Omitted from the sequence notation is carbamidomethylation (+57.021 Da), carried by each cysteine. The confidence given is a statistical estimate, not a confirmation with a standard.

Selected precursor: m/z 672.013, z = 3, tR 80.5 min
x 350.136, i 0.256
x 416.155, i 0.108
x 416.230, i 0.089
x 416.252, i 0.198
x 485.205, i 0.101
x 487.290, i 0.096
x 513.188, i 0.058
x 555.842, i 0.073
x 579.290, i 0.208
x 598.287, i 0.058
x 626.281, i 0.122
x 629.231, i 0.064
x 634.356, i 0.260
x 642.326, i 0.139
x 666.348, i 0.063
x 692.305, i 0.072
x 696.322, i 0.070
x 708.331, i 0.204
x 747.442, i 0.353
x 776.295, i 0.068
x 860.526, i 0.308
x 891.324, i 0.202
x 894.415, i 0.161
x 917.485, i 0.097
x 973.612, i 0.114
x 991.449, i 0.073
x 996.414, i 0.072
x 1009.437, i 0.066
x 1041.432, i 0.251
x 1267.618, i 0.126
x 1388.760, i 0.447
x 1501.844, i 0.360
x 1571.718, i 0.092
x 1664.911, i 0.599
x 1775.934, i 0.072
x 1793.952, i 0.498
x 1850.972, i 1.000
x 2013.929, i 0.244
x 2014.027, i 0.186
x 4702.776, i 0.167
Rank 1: YGEYIYDHIILFAPATK
Probability correct: 99%
Lower-ranked matches: none in contention
Modified residues: none; Chemical formula: C98H140N20O26; Calculated mass: 2013.0248 Da; Share of listed intensity explained: 71%; Backbone bonds with an ion: 12 of 16; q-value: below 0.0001; Measured neutral mass: 2013.017 Da; Order not shown by the fragments: Y6-D7, P14-K17
Marked peaks: b3 = 350.136 | int(YDH) = 416.155 | y4 = 416.252 | y5 = 487.290 | y10^2+ = 555.842 | a5 = 598.287 | b5 = 626.281 | y6 = 634.356 | parent-17^3+ = 666.348 | y7 = 747.442 | y8 = 860.526 | y16-17^2+ = 917.485 | y9 = 973.612 | b8 = 1041.432 | y12 = 1388.760 | y13 = 1501.844 | y14 = 1664.911 | y15-18 = 1775.934 | y15 = 1793.952 | y16 = 1850.972 | parent = 2014.027

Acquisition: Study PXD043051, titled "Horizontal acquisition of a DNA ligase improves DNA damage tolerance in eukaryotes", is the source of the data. Species sampled: Adineta vaga. The sample: material: whole animal soluble protein extract. enzyme=trypsin. Acquired on timsTOF Pro.